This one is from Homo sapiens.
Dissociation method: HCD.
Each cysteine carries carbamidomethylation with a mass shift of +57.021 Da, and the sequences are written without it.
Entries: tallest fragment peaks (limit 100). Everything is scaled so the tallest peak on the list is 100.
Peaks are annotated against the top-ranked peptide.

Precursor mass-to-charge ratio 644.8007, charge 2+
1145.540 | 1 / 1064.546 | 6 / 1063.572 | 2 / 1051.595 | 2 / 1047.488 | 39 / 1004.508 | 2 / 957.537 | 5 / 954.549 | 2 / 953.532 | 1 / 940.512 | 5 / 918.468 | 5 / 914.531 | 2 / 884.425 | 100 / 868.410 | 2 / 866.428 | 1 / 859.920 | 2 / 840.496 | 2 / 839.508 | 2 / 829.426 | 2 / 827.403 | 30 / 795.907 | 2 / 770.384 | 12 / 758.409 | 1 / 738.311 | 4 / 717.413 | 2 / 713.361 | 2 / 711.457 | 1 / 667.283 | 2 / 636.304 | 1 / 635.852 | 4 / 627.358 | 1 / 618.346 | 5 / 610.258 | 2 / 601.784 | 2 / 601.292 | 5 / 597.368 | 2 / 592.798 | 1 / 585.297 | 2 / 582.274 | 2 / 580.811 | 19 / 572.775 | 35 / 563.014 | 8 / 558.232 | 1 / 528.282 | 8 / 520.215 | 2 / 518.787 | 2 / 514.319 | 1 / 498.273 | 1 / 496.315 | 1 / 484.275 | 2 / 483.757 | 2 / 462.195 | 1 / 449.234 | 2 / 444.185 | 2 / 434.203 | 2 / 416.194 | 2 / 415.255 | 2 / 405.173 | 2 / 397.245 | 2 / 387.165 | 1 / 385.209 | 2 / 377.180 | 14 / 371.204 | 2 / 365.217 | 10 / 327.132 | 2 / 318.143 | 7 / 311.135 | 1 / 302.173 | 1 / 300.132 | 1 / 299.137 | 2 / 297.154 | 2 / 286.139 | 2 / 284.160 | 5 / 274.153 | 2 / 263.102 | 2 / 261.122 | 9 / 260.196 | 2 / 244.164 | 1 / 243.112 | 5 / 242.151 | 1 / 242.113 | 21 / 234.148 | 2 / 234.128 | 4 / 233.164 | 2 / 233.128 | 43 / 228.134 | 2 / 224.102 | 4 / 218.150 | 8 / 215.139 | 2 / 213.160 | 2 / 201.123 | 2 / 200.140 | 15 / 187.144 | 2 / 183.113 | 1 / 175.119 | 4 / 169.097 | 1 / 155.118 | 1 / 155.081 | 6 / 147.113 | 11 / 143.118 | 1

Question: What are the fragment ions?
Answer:
- 147.113: y1
- 155.081: internal GP
- 200.140: y2-H2O
- 201.123: y2-NH3
- 218.150: y2
- 224.102: b3-H2O
- 233.128: internal PY-CO
- 242.113: b3
- 261.122: internal PY
- 300.132: internal GGGQ
- 318.143: internal GPY
- 365.217: y3
- 377.180: y7-NH3++
- 387.165: b4-H2O
- 405.173: b4
- 434.203: y9-NH3++
- 444.185: b5-H2O
- 462.195: b5
- 528.282: y4
- 558.232: b7-H2O
- 572.775: y11++
- 713.361: y6
- 770.384: y7
- 827.403: y8
- 884.425: y9
- 1047.488: y10

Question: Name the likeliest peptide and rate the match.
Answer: SGPYGGGGQYFAK
How sure: 99%
Runners-up: none in contention

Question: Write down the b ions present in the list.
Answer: b3, b4 and b5.

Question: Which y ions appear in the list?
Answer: y1, y2, y3, y4, y6, y7, y8, y9, y10 and y11.

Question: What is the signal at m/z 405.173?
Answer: What appears at m/z 405.173 is b4, namely the first 4 residues (SGPY), charge 1+.

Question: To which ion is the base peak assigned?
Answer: The ion observed at m/z 884.425 is y9. It represents the last 9 residues (GGGGQYFAK), charge 1+.